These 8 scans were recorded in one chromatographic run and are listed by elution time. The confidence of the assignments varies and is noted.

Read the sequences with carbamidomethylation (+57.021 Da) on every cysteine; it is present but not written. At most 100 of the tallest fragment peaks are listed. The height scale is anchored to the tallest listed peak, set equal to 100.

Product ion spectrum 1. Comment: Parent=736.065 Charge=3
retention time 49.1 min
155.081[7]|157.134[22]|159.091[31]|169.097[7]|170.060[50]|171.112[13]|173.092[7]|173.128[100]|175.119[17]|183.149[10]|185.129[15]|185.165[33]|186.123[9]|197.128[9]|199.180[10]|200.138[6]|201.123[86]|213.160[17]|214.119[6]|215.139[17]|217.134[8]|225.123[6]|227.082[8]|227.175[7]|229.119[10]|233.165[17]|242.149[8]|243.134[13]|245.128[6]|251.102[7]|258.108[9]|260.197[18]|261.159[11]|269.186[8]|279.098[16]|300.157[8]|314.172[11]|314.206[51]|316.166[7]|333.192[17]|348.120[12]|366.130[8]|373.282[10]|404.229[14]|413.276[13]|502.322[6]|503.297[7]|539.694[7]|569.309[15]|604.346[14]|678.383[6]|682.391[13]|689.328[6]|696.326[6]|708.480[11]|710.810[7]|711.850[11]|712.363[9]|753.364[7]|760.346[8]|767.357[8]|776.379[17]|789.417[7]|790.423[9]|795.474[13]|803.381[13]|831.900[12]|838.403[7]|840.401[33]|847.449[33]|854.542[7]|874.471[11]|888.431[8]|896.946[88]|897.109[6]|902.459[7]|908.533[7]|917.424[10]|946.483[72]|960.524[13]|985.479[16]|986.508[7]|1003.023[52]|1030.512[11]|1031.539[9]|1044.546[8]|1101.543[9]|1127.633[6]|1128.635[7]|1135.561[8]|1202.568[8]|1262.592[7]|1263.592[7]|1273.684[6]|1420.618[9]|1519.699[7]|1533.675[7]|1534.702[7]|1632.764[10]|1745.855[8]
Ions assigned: y2 +IK at 260.197 | y3 +L at 373.282 | y4 +E at 502.322 | y11²⁺ at 711.850 | y12²⁺ +E at 776.379 | y13²⁺ +Q at 840.401 | y14²⁺ +L at 896.946 | y15²⁺ +V at 946.483 | y16²⁺ +I at 1003.023 | b2 +SL at 201.123 | b3 +I at 314.206 | b4 +V at 413.276 | y12-NH3 at 1534.702 | y12-H2O²⁺ at 767.357 | y13-NH3²⁺ at 831.900 | y14-NH3²⁺ at 888.431 | a2 at 173.128
Best hit: SLIVLQENRDEFMQELIK with an M+1 precursor
Confidence: 90%
Alternative assignments: none in contention
Intensity explained: 40%
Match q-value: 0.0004

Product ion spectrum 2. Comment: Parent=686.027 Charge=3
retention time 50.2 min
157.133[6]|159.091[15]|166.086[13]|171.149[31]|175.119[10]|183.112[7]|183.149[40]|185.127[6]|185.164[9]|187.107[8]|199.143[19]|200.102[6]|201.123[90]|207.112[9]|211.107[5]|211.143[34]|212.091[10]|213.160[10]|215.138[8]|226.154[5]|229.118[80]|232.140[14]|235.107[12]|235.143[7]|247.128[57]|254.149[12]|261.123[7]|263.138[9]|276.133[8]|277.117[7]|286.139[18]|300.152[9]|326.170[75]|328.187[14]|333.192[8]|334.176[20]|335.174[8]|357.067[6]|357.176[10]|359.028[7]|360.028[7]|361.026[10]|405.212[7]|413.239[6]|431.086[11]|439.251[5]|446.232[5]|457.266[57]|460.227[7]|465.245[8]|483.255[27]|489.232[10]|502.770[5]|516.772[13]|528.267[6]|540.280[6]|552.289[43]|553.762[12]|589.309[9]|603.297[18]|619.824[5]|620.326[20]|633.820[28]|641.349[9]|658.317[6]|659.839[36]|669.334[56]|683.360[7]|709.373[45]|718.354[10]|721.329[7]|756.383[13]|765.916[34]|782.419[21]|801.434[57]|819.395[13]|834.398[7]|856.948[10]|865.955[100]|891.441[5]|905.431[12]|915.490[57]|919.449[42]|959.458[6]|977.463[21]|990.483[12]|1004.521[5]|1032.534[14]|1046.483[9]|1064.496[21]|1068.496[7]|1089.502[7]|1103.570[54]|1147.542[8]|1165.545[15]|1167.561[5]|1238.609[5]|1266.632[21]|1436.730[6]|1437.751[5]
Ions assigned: y2 +DL at 247.128 | y4 +PL at 457.266 | y5 +Y at 620.326 | b2 +VV at 199.143 | b7 at 756.383 | b8 +Y at 919.449 | b8²⁺ at 460.227 | b9 +I at 1032.534 | b9²⁺ at 516.772 | b10 +A at 1103.570 | b10²⁺ at 552.289 | b11 +Y at 1266.632 | b11²⁺ at 633.820 | b12²⁺ +V at 683.360 | b13 +A at 1436.730 | y2-H2O at 229.118 | y4-H2O at 439.251 | a2 at 171.149 | internal VGE at 286.139 | internal PLD at 326.170 | internal AYV at 334.176 | internal QYI at 405.212 | internal YPLD at 489.232
Best hit: VVGEKDQYIAYVAYPLDL
Confidence: 99%
Alternative assignments: none in contention
Intensity explained: 36%
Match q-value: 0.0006

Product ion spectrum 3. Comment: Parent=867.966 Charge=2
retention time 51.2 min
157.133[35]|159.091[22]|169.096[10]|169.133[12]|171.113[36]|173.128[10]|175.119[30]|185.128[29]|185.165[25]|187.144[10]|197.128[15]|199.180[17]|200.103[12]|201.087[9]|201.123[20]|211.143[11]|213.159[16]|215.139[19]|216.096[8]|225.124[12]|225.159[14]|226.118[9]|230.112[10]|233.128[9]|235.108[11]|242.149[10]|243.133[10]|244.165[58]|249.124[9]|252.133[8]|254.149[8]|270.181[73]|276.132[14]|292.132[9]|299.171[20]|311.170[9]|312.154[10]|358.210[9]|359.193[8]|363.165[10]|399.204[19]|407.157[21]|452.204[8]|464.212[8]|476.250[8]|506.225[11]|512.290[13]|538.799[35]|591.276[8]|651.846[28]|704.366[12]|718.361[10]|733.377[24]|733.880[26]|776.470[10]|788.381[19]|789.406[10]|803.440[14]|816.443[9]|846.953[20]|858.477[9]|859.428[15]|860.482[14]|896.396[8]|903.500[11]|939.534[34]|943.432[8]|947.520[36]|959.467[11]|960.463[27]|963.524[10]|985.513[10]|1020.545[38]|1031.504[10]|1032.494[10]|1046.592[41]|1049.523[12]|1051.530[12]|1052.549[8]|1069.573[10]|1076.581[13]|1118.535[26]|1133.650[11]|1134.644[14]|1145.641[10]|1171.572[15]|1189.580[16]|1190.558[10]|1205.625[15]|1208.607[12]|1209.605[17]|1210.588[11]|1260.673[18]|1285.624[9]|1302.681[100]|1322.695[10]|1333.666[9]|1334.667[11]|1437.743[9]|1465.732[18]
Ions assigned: y1 +R at 175.119 | y6 at 776.470 | y7 +Y at 939.534 | y8 +H at 1076.581 | y8²⁺ at 538.799 | y9 +E at 1205.625 | y10 +P at 1302.681 | y10²⁺ at 651.846 | y11 +Y at 1465.732 | y11²⁺ at 733.377 | b2 +GL at 171.113 | b3 +V at 270.181 | b8 at 959.467 | b5-H2O at 512.290 | y11²⁺ iso1 at 733.880
Best hit: GLVYPEHYFVE[+14.0157]VLR
Confidence: 80%
Alternative assignments: none in contention

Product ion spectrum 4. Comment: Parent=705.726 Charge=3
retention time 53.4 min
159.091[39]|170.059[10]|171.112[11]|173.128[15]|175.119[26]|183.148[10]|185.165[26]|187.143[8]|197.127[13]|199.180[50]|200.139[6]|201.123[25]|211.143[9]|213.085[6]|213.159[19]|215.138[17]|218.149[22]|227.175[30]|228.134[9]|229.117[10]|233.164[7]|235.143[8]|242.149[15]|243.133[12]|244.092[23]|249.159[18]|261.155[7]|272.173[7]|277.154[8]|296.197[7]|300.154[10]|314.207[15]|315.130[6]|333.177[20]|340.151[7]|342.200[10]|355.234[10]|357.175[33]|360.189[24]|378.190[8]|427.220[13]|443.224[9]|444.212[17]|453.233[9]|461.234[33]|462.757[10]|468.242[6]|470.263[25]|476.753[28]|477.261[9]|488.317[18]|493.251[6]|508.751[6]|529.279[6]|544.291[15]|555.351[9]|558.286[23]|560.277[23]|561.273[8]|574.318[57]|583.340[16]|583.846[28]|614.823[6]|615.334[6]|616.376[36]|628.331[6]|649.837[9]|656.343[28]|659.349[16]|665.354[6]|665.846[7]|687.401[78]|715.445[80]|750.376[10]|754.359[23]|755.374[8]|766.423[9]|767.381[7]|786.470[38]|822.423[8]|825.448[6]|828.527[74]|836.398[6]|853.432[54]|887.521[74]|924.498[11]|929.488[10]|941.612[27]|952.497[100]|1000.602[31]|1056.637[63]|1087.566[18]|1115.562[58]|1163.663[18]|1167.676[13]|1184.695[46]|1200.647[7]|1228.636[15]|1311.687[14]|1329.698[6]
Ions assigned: y2 +AK at 218.149 | y3 +D at 333.177 | y4 +Q at 461.234 | y5 +L at 574.318 | y6 +L at 687.401 | y7 +V at 786.470 | y8 +T at 887.521 | y9 +L at 1000.602 | y10 +Y at 1163.663 | b6 at 754.359 | b7 +V at 853.432 | b7²⁺ at 427.220 | b8 +V at 952.497 | b8²⁺ at 476.753 | b9 +Y at 1115.562 | b9²⁺ at 558.286 | b10 +L at 1228.636 | b10²⁺ at 614.823 | b11 +T at 1329.698 | b11²⁺ at 665.354 | y2-H2O at 200.139 | y2-NH3 at 201.123 | y4-H2O at 443.224 | y4-NH3 at 444.212 | b7-NH3 at 836.398 | b8-NH3²⁺ at 468.242 | b11-H2O at 1311.687 | b11-H2O²⁺ at 656.343 | a8 at 924.498 | a9 at 1087.566 | a10 at 1200.647 | internal VL-CO at 185.165 | internal LT-CO at 187.143 | internal LT-H2O at 197.127 | internal LL-CO at 199.180 | internal PD at 213.085 | internal VL at 213.159 | internal LT at 215.138 | internal LL at 227.175 | internal LQ at 242.149 | internal QD at 244.092 | internal YL-CO at 249.159 | internal YL at 277.154 | internal LTV-H2O at 296.197 | internal LTV at 314.207 | internal QDA at 315.130 | internal LLQ at 355.234 | internal LQD at 357.175 | internal LLQD at 470.263 | immonium W at 159.091
Best hit: WAQRPDVVYLTVLLQDAK
Confidence: 75%
Alternative assignments: none in contention

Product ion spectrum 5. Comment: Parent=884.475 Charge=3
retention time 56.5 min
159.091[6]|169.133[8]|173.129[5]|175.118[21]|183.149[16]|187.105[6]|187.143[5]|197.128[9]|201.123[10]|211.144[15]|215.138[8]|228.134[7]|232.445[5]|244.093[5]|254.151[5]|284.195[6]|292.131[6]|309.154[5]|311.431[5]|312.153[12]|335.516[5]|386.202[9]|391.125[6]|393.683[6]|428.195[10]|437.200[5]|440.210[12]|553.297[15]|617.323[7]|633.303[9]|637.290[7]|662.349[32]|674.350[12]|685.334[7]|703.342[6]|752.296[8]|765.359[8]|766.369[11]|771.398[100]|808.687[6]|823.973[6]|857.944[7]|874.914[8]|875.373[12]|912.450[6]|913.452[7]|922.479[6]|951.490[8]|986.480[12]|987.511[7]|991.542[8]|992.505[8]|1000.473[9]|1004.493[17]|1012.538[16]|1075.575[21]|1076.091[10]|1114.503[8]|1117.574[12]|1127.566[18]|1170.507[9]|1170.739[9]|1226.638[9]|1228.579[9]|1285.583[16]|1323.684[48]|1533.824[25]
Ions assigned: y1 +R at 175.118 | y5 at 617.323 | y6 +G at 674.350 | y7 +P at 771.398 | y7²⁺ at 386.202 | y9 +QL at 1012.538 | y10 +D at 1127.566 | y11 +V at 1226.638 | y12 +P at 1323.684 | y12²⁺ at 662.349 | y14 +PL at 1533.824 | b9 at 1004.493 | b10 +L at 1117.574 | b9-H2O at 986.480 | internal PV-CO at 169.133 | internal SL-CO at 173.129 | internal LP-CO at 183.149 | internal LT-CO at 187.143 | internal PV at 197.128 | internal SL at 201.123 | internal LP at 211.144 | internal LT at 215.138 | internal DQ at 244.093 | internal LGL at 284.195 | internal PVD at 312.153 | internal PVDQ at 440.210 | internal PVDQL at 553.297
Best hit: VCCLGLTSLLPLPVDQLPGEALER with an M+1 precursor
Confidence: 90%
Alternative assignments: none in contention
Intensity explained: 60%
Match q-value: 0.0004

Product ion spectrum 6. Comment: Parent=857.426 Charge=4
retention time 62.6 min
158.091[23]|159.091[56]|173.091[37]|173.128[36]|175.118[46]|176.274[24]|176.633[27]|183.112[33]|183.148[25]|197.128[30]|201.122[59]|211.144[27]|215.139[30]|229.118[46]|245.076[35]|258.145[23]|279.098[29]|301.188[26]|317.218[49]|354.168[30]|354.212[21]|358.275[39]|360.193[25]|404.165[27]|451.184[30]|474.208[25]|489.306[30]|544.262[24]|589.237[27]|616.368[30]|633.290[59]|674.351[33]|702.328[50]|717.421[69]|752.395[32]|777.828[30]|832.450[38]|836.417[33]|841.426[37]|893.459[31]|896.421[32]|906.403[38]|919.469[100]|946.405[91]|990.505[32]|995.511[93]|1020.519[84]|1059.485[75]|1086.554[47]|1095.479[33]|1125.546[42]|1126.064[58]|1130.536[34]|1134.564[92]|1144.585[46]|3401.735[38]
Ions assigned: y3 +GLK at 317.218 | y6 +ALD at 616.368 | y7 +T at 717.421 | y8 +D at 832.450 | y9 +S at 919.469 | y10 +T at 1020.519 | y21²⁺ at 1134.564 | b6 at 589.237 | b7 +I at 702.328 | b9 +DE at 946.405 | b10 +I at 1059.485 | y21-H2O²⁺ at 1125.546 | y21-NH3²⁺ at 1126.064 | b21-NH3²⁺ at 1130.536 | a2 at 158.091
Best hit: NAGM[+15.9949]QAIDEIVPTLLHALEDEETSDTALDGLK with an M+1 precursor
Confidence: 90%
Alternative assignments: none in contention
Intensity explained: 37%
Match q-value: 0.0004

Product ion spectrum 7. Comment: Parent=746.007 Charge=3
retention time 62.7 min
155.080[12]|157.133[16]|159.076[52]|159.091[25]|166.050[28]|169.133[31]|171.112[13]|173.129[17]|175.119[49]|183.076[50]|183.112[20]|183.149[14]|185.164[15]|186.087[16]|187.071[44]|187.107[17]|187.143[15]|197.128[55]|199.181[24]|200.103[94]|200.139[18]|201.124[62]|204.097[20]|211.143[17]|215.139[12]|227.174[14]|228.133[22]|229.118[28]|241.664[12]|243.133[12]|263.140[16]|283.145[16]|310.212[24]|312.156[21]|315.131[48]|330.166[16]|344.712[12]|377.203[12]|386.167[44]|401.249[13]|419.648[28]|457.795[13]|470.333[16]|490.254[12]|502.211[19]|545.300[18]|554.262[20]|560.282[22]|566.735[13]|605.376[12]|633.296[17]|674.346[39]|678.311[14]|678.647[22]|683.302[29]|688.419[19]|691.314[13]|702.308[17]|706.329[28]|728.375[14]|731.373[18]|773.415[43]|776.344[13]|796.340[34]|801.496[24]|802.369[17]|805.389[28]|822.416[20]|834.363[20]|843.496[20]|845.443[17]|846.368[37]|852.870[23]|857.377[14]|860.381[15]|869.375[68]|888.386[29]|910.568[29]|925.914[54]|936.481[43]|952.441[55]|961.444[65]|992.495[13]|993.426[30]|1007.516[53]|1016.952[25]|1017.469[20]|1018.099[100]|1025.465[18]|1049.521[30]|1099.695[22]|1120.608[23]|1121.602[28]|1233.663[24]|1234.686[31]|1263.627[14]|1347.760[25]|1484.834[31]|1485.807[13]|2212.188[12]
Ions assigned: y4 at 490.254 | y6 +SE at 706.329 | y7 +V at 805.389 | y13²⁺ at 776.344 | y15²⁺ +AD at 869.375 | y16²⁺ +I at 925.914 | y17²⁺ +A at 961.444 | y18²⁺ +Q at 1025.465 | b2 +DA at 187.071 | b3 +Q at 315.131 | b4 +A at 386.167 | y15-H2O²⁺ at 860.381 | y17-H2O²⁺ at 952.441 | y18-NH3²⁺ at 1016.952 | a2 at 159.076
Best hit: DAQAIADDVFSLFVSEEVDK with a potassium ion in place of a proton (+37.956 Da); the site is not settled
Confidence: 40%
Alternative assignments: none in contention

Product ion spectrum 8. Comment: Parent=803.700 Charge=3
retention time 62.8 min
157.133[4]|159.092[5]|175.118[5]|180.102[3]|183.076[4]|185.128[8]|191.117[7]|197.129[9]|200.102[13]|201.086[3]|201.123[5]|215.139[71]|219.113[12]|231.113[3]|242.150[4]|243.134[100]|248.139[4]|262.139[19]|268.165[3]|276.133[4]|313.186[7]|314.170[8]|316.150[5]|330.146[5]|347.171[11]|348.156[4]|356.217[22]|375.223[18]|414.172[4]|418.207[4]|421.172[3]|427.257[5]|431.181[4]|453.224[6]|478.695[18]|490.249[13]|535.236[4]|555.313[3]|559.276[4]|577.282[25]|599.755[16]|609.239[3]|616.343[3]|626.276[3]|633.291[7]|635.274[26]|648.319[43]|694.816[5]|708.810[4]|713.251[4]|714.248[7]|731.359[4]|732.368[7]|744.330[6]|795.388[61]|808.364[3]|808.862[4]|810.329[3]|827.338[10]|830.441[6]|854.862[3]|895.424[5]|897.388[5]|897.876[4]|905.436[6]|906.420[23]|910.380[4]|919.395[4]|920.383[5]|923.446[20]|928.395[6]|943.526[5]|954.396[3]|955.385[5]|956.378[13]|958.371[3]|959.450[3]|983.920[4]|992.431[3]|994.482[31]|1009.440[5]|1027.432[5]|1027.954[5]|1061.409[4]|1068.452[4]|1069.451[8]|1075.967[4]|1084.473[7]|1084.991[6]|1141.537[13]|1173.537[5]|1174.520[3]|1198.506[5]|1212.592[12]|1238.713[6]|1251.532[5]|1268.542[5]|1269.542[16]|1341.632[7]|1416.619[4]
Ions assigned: y2 +DK at 262.139 | y3 +L at 375.223 | y4 +D at 490.249 | y5 +S at 577.282 | y6 +A at 648.319 | y7 +F at 795.388 | y8 +Q at 923.446 | y9 +A at 994.482 | y11 +AF at 1212.592 | y12 +E at 1341.632 | y18²⁺ at 1027.432 | b2 +LE at 243.134 | b3 +L at 356.217 | b4 +A at 427.257 | b5 +Q at 555.313 | b9 at 1068.452 | b11 +EA at 1268.542 | y5-H2O at 559.276 | y6-NH3²⁺ at 316.150 | y8-H2O at 905.436 | y8-NH3 at 906.420 | y8-H2O²⁺ at 453.224 | y14-NH3²⁺ at 810.329 | a2 at 215.139 | internal LA-CO at 157.133 | internal EA-H2O at 183.076 | internal LA at 185.128 | internal FA-CO at 191.117 | internal AQ at 200.102 | internal EA at 201.086 | internal FA at 219.113 | internal QF-CO at 248.139 | internal QF at 276.133 | internal LAQ at 313.186 | internal ELA at 314.170 | internal EAF-H2O at 330.146 | internal AQF at 347.171 | internal EAF at 348.156 | internal AQFA at 418.207 | internal FASD at 421.172
Best hit: LELAQFAELEAFAQFASDLDK plus an iron(III) ion in place of three protons (+52.911 Da), site not determined
Confidence: 90%
Alternative assignments: none in contention

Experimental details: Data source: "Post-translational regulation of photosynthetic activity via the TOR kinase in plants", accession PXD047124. Species: Nicotiana benthamiana. The study asks how TOR kinase regulates the chloroplast ppGpp synthase RSH3. Proteomic runs in Nicotiana benthamiana leaves test proximity labelling of proteins by TurboID-LST8 against a TurboID-YFP control (with or without co-expressed RSH3-GFP, 30 min or 2 h biotin). They also map phosphosites on immunoprecipitated RSH3 N-terminal region-GFP after TOR inhibition with AZD-8055 or a mock control. The sample: material: leaf; treatment: biotin labelling; time: 2 h; extract: streptavidin enrichment of biotinylated proteins. Digestion: trypsin. MS instrument: Q Exactive | fragmentation: HCD.